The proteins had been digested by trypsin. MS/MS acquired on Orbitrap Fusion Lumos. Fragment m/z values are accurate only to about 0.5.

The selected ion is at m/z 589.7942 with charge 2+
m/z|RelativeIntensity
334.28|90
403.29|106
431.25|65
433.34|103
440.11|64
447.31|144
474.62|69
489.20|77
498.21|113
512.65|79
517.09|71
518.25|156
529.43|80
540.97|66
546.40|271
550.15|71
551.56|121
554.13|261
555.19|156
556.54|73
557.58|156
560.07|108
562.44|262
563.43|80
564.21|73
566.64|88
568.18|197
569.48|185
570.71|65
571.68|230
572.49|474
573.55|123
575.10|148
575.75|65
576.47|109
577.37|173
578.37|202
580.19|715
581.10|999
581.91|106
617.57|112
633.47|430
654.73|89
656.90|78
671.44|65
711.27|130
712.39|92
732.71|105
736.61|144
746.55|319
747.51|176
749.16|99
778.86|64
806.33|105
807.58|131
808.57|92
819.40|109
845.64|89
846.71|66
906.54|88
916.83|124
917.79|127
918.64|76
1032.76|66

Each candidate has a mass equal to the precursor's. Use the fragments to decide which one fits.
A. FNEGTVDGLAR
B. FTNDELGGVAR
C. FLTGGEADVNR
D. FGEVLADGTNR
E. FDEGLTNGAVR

Option D, FGEVLADGTNR. Matched ions (b and y): 1 for A, 1 for B, 1 for C, 10 for D and 3 for E.

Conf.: 98%
Ion assignments: 334.28: b3, 433.34: b4, 447.31: y4, 546.40: b5, 562.44: y5, 563.43: y5+i, 581.10: p-H2O^2, 617.57: b6, 633.47: y6, 746.55: y7, 747.51: y7+i, 845.64: y8